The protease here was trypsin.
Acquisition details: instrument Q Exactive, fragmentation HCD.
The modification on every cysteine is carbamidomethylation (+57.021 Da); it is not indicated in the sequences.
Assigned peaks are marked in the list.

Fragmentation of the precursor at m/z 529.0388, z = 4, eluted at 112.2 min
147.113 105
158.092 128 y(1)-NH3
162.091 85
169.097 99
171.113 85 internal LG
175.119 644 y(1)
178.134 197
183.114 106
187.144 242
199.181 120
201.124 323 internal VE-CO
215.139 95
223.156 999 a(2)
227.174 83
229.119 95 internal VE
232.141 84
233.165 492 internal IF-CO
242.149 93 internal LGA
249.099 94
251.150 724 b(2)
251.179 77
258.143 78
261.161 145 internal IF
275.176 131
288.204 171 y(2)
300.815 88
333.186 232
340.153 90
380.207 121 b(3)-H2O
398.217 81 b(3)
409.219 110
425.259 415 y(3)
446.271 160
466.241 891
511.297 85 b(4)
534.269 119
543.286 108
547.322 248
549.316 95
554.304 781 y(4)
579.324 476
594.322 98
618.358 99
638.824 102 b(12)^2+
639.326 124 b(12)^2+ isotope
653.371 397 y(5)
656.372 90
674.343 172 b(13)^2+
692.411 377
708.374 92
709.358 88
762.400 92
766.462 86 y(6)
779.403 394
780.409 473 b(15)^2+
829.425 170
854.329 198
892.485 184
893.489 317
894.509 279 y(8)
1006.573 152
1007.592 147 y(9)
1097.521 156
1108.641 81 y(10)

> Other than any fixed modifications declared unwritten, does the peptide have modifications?
No, nothing to report.

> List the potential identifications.
HIFLGQGDHTLGALVEHLR
How sure: almost certain
Could also be: none
Likely interfering peptide: TLEHINAILLGAYR, 3+, precursor 528.64. Ions: b(2) 215.139, y(3) 409.219, y(4) 466.241, y(5) 579.324, b(5) 594.322, y(6) 692.411, b(7) 779.403, b(8) 892.485